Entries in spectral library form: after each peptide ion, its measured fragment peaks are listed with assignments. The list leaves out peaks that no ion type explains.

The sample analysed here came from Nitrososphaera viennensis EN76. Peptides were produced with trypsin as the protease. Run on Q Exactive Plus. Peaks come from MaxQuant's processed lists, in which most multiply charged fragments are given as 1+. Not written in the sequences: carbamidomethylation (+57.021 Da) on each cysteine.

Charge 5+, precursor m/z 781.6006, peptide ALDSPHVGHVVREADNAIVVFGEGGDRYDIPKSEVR
274.187	6	y2
300.156	2	b3
387.187	1	b4
490.263	3	y4
618.363	2	y5
715.409	20	y6
720.367	2	b7
828.494	9	y7
1013.510	3	b10
1262.685	4	y10
1491.757	13	y13
1620.801	8	y14
1677.819	54	y15
1697.836	20	b16
1740.877	8	a17
1750.854	3	b17-H2O
1768.873	100	b17
1802.905	1	y33++
1806.879	2	y16-H2O
1824.888	82	y16
1853.960	3	a18
1863.932	3	b18-H2O
1881.958	59	b18
1923.956	57	y17
1981.025	42	b19
2023.027	36	y18
2080.096	10	b20
2136.111	2	y19
3076.491	13	b29
3184.617	3	y29
3189.575	5	b30
Match probability: 0.99

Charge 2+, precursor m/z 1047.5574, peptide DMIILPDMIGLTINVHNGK
199.181	1	int. II-CO
213.087	7	int. PD
219.080	7	a2
227.175	4	int. II
245.131	1	int. MI
247.075	41	b2
318.179	2	y3
344.127	8	int. PDM
360.158	98	b3
445.247	7	a4
455.237	11	y4
473.243	50	b4
558.334	1	a5
586.327	1	b5
627.313	2	int. PDMIGL
668.349	11	y6
754.899	7	y14++
781.429	2	y7
882.477	9	y8
1052.586	25	y10
1165.668	7	y11
1296.707	5	y12
1490.779	3	y14-H2O
1491.759	7	y14-NH3
1508.788	100	y14
1621.875	18	y15
Match probability: 0.99

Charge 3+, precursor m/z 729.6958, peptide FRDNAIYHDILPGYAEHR
175.120	6	y1
253.093	10	int. HD
301.128	1	int. YH
312.177	11	y2
366.178	1	int. HDI
416.155	5	int. YHD
479.261	3	int. HDIL
512.253	2	y4
604.282	3	b5
689.372	3	a6
717.368	14	b6
732.343	10	y6
812.372	3	y7-NH3
829.395	100	y7
852.435	5	a7
880.432	26	b7
942.481	18	y8
1017.491	5	b8
1055.558	10	y9
1132.517	88	b9
1170.596	11	y10
1217.604	8	a10
1245.602	19	b10
1330.690	1	a11
1358.688	11	b11
Match probability: 0.99